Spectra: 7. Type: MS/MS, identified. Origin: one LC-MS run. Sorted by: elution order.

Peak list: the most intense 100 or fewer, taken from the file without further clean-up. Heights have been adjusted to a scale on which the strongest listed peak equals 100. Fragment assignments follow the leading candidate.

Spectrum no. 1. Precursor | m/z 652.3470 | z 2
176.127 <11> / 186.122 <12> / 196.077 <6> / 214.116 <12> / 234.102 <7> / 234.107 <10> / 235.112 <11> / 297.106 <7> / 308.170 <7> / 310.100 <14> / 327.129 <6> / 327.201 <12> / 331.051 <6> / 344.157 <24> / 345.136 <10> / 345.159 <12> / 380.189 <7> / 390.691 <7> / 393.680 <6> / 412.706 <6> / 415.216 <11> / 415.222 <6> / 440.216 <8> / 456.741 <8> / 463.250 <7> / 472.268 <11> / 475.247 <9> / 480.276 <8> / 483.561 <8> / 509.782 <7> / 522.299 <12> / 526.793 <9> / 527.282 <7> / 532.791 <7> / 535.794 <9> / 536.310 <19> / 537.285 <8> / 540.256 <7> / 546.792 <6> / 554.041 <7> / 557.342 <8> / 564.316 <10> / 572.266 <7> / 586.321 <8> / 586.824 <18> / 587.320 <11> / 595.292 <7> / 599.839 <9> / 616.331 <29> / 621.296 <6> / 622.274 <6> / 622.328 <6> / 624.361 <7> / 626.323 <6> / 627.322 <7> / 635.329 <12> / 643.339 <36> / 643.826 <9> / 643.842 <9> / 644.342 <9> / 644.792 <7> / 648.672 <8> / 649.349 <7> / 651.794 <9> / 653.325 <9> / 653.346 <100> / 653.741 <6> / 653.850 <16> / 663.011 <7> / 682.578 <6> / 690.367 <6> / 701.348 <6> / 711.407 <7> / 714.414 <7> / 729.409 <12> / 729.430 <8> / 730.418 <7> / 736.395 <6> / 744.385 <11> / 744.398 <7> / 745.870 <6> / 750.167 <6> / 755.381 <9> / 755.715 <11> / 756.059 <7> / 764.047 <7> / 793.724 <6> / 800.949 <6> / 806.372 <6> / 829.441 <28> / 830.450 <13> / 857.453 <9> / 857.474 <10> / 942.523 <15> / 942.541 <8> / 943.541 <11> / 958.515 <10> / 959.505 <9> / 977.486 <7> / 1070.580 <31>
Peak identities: 234.11 is y_2, 475.25 is y_4, 977.49 is y_9, 214.12 is b_2, 327.20 is b_3, 714.41 is b_7, 829.44 is b_8, 415.22 is b_8++, 942.52 is b_9, 1070.58 is b_10, 535.79 is b_10++, 586.32 is b_11++, 344.16 is y_3-H2O, 345.14 is y_3-NH3, 572.27 is y_5-H2O, 537.29 is y_10-NH3++, 463.25 is b_9-NH3++, 526.79 is b_10-H2O++, 527.28 is b_10-NH3++, 186.12 is a_2, 643.34 is p-H2O++, 643.83 is p-NH3++, 345.16 is y_3-H2O isotope, 643.84 is p-H2O++ isotope, 644.34 is p-H2O++ 2nd isotope, 830.45 is b_8 isotope
Assignment: NVLKTSADLQTN (0.99)
Chemical formula: C54H94N16O21
Precursor error: +1.2 ppm
Share of listed intensity explained: 31%

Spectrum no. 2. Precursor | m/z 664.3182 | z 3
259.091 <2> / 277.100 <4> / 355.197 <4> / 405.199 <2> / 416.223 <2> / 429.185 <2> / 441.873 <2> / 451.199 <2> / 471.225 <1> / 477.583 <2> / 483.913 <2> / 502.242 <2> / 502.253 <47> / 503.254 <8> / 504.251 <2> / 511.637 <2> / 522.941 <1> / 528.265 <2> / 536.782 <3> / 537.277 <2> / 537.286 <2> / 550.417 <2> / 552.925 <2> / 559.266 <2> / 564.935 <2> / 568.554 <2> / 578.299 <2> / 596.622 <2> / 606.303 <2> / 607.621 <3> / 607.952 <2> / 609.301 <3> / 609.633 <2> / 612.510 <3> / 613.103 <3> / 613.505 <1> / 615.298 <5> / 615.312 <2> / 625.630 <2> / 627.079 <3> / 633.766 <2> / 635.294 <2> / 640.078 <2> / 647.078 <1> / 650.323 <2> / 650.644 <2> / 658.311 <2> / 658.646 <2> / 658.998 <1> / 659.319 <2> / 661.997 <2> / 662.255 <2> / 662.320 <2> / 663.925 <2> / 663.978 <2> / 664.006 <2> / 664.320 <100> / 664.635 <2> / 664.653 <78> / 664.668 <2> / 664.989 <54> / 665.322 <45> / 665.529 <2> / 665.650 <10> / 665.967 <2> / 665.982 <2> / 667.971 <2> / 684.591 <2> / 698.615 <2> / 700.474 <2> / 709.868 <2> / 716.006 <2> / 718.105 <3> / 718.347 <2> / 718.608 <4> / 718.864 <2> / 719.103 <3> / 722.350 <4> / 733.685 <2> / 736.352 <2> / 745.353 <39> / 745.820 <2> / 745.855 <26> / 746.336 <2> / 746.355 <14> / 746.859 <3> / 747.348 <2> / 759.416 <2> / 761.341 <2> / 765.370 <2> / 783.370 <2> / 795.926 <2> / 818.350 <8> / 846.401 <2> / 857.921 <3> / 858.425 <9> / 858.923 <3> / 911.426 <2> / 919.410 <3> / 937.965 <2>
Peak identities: 277.10 is y_2, 405.20 is y_3, 502.25 is y_4, 761.34 is y_7, 818.35 is y_8, 919.41 is y_9, 846.40 is y_15++, 607.62 is y_16+++, 536.78 is b_9++, 659.32 is b_12++, 745.35 is b_14++, 857.92 is b_16++, 259.09 is y_2-H2O, 451.20 is y_9-H2O++, 471.23 is b_8-H2O++, 528.27 is b_9-NH3++, 578.30 is b_10-H2O++, 650.32 is b_12-H2O++, 736.35 is b_14-H2O++, 658.31 is p-H2O+++, 664.32 is p+++, 355.20 is int(PKE), 503.25 is y_4 isotope, 537.29 is b_9++ isotope, 607.95 is y_16+++ isotope, 658.65 is p-H2O+++ isotope, 664.65 is p+++ isotope, 664.99 is p+++ 2nd isotope, 665.32 is p+++ 3rd isotope, 745.86 is b_14++ isotope, 746.36 is b_14++ 2nd isotope, 746.86 is b_14++ 3rd isotope
Assignment: GLEDERKMLTGSGDPKEE (0.99)
Chemical formula: C81H135N23O33S
Precursor error: +0.7 ppm
Share of listed intensity explained: 76%

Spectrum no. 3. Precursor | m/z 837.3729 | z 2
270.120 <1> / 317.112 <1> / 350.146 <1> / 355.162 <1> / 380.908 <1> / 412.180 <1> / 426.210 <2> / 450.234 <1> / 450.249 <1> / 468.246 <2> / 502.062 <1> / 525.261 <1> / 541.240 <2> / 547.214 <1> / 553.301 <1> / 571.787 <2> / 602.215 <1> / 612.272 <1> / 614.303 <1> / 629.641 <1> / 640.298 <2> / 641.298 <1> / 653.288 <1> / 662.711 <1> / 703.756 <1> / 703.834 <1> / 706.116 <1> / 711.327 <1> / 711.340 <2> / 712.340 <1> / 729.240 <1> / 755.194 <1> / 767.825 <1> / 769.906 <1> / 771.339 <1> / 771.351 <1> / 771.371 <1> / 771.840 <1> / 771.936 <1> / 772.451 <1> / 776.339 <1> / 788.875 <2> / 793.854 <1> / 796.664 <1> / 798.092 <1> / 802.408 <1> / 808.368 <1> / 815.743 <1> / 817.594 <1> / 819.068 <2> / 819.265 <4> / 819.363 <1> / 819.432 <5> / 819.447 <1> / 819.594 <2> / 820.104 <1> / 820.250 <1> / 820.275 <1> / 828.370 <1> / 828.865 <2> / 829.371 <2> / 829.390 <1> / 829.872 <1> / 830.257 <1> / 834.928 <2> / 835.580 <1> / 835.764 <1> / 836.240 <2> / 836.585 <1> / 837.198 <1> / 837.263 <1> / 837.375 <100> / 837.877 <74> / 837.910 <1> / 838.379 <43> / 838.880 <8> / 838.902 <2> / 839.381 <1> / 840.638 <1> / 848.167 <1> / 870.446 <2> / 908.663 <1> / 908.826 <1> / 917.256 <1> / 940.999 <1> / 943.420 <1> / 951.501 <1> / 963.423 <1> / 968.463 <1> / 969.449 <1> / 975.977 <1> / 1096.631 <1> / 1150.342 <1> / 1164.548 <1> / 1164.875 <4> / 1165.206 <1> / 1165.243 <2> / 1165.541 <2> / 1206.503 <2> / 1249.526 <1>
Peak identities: 270.12 is y_2, 426.21 is y_4, 541.24 is y_5, 612.27 is y_6, 963.42 is y_9, 1206.50 is y_12, 355.16 is b_3, 468.25 is b_4, 525.26 is b_5, 640.30 is b_6, 711.33 is b_7, 653.29 is b_13++, 771.35 is b_15++, 450.23 is b_4-H2O, 828.37 is p-H2O++, 828.87 is p-NH3++, 837.38 is p++, 641.30 is b_6 isotope, 829.37 is p-NH3++ isotope, 829.87 is p-NH3++ 2nd isotope, 837.88 is p++ isotope, 838.38 is p++ 2nd isotope, 838.88 is p++ 3rd isotope
Assignment: [Gln->pyro-Glu]-QDKLGDASTYADGVHN (0.99)
Chemical formula: C70H104N20O28
Precursor error: -1.0 ppm
Share of listed intensity explained: 72%

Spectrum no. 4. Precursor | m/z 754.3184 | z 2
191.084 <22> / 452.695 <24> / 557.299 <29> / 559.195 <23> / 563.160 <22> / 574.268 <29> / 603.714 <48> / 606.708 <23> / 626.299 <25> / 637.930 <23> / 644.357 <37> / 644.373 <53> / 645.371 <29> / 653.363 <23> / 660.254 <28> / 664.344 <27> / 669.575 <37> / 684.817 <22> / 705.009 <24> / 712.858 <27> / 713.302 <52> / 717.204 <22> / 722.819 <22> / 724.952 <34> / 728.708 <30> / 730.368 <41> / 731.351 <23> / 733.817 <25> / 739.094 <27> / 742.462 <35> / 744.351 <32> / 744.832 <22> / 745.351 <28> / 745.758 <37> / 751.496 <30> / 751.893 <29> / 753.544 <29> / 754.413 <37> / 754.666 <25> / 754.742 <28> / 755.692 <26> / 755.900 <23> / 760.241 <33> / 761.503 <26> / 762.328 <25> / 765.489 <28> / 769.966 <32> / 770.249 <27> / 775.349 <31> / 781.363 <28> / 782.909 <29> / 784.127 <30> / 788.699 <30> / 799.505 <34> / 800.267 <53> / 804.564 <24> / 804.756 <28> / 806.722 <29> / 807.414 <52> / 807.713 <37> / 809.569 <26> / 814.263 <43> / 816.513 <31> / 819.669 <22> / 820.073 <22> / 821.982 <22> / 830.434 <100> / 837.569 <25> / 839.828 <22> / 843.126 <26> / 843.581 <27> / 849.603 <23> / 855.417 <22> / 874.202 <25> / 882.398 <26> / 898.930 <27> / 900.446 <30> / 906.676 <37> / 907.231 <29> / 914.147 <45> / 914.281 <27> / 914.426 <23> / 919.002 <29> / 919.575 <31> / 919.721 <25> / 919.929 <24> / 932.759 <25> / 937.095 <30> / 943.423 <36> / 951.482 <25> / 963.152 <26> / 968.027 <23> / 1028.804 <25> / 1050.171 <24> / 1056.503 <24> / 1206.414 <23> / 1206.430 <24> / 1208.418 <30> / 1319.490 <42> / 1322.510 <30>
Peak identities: 644.37 is y_6, 830.43 is y_8, 563.16 is b_4, 1206.41 is b_10, 603.71 is b_10++, 1319.49 is b_11, 660.25 is b_11++, 1056.50 is y_10-H2O, 717.20 is b_6-H2O, 559.20 is b_9-H2O++, 645.37 is y_6 isotope
Assignment: [Acetyl]-M[Oxidation]EDEDGEDRALLG (0.90)
Chemical formula: C59H94N16O28S
Precursor error: +5.2 ppm
Share of listed intensity explained: 14%

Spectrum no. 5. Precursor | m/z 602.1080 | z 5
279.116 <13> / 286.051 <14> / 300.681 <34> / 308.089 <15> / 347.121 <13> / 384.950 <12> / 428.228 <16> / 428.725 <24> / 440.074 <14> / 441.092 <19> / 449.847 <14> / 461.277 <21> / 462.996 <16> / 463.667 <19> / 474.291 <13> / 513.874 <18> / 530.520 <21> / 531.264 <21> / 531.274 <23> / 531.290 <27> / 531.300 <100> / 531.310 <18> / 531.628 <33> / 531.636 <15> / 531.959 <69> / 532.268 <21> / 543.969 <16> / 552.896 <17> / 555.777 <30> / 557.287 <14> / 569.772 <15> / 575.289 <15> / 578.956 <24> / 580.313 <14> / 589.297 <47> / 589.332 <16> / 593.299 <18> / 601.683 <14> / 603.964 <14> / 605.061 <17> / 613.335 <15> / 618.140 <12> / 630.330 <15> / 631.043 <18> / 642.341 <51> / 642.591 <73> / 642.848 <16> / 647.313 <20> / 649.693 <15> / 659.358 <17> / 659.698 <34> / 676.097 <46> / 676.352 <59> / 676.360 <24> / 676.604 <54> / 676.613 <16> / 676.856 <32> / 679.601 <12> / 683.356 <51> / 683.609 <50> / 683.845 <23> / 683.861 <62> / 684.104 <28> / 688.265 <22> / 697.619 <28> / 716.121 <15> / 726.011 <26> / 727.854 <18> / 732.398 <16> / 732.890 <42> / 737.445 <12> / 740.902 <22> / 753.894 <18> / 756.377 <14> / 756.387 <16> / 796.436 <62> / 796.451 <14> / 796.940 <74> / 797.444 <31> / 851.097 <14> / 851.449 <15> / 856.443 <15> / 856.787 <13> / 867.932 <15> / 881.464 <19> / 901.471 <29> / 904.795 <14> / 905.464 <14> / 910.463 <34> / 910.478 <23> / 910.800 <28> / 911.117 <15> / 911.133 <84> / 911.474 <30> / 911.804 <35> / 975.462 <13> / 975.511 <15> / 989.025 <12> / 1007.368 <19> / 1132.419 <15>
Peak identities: 531.26 is b_4, 756.38 is b_6, 428.23 is b_7++, 613.34 is b_10++, 732.40 is b_12++, 796.44 is b_13++, 531.29 is b_13+++, 910.46 is b_22+++, 531.63 is b_13+++ isotope, 796.94 is b_13++ isotope, 797.44 is b_13++ 2nd isotope, 910.80 is b_22+++ isotope, 911.13 is b_22+++ 2nd isotope, 911.47 is b_22+++ 3rd isotope
Assignment: RWTSPQVIKETHKPLGDWRYSYMQ (0.90)
Chemical formula: C137H204N38O37S
Precursor error: +2.2 ppm
Share of listed intensity explained: 19%

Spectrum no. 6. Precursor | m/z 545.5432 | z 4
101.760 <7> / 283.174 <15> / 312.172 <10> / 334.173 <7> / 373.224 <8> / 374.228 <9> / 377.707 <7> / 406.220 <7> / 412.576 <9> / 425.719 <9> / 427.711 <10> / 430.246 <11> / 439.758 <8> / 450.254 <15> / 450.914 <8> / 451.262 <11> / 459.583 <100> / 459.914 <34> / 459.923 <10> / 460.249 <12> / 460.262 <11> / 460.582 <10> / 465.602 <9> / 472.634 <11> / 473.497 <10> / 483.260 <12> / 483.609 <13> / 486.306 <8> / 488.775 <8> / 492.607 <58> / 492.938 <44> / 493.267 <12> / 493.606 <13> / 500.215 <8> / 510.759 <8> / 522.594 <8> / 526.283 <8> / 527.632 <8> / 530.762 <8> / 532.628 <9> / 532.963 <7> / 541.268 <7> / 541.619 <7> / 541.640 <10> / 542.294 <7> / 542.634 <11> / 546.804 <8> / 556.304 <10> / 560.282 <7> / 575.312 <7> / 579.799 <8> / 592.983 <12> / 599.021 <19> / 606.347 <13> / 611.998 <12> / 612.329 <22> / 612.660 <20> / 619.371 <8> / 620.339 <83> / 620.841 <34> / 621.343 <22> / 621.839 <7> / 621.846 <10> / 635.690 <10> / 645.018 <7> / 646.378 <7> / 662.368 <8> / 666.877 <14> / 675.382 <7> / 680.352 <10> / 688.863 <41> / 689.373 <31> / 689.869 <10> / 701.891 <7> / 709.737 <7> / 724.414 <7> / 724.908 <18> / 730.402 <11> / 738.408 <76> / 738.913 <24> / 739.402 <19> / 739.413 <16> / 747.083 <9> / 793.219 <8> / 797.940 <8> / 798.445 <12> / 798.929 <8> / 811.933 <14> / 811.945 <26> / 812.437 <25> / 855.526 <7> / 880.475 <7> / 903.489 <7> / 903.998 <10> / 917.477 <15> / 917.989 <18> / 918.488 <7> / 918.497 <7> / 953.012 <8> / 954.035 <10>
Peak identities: 377.71 is b_6++, 556.30 is b_9++, 620.34 is b_11++, 688.86 is b_12++, 459.58 is b_12+++, 738.41 is b_13++, 492.61 is b_13+++, 811.93 is b_14++, 541.62 is b_14+++, 592.98 is b_16+++, 917.48 is b_17++, 612.00 is b_17+++, 645.02 is b_18+++, 903.49 is y_17-H2O++, 680.35 is b_12-NH3++, 880.48 is b_16-NH3++, 459.91 is b_12+++ isotope, 460.25 is b_12+++ 2nd isotope, 460.58 is b_12+++ 3rd isotope, 492.94 is b_13+++ isotope, 612.33 is b_17+++ isotope, 612.66 is b_17+++ 2nd isotope, 620.84 is b_11++ isotope, 621.34 is b_11++ 2nd isotope, 621.85 is b_11++ 3rd isotope, 738.91 is b_13++ isotope, 739.41 is b_13++ 2nd isotope, 812.44 is b_14++ isotope, 904.00 is y_17-H2O++ isotope
Assignment: RAQNQRFLPGAHVFPGGVLD (0.99)
Chemical formula: C98H151N31O26
Precursor error: -0.4 ppm
Share of listed intensity explained: 51%

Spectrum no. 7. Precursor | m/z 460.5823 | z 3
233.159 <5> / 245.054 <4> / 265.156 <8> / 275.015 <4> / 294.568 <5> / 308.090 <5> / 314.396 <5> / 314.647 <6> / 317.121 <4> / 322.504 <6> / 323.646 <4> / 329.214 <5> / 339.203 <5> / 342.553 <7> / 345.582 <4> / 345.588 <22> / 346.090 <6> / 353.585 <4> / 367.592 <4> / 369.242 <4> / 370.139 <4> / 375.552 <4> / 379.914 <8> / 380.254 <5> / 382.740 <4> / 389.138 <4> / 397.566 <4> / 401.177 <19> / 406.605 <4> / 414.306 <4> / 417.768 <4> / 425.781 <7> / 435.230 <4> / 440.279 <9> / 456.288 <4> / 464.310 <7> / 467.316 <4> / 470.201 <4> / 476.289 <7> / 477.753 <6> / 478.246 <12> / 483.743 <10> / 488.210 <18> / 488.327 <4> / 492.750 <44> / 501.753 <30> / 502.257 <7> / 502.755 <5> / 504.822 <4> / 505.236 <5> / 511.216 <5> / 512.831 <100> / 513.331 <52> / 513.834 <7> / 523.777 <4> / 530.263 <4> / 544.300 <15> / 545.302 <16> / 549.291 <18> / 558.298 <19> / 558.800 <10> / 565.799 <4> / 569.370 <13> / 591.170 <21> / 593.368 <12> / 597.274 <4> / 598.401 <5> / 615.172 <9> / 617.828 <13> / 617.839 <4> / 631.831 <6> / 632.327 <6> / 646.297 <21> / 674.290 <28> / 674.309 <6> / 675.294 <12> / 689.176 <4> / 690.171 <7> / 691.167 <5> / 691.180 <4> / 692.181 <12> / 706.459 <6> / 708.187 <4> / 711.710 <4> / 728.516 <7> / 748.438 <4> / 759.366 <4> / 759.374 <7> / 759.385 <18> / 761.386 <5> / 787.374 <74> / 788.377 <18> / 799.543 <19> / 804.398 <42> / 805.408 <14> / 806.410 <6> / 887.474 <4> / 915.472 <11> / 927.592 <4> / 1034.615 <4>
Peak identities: 265.16 is y_2, 593.37 is y_5, 706.46 is y_6, 401.18 is b_3, 488.21 is b_4, 674.29 is b_5, 787.37 is b_6, 915.47 is b_7, 501.75 is b_8++, 558.30 is b_9++, 631.83 is b_10++, 470.20 is b_4-H2O, 492.75 is b_8-H2O++, 549.29 is b_9-H2O++, 646.30 is a_5, 759.37 is a_6, 887.47 is a_7, 476.29 is int(KSLF), 502.26 is b_8++ isotope, 502.76 is b_8++ 2nd isotope, 558.80 is b_9++ isotope, 632.33 is b_10++ isotope, 675.29 is b_5 isotope, 788.38 is b_6 isotope
Assignment: REDSWLKSLFV (0.99)
Chemical formula: C64H98N16O18
Precursor error: +0.4 ppm
Share of listed intensity explained: 37%

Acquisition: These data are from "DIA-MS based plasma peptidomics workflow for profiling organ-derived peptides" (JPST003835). Species sampled: Mus musculus. Sample conditions: material: kidney; extract: endogenous peptide extract. Measurement was carried out with no protease digestion. Tandem mass spectra were obtained on timsTOF HT.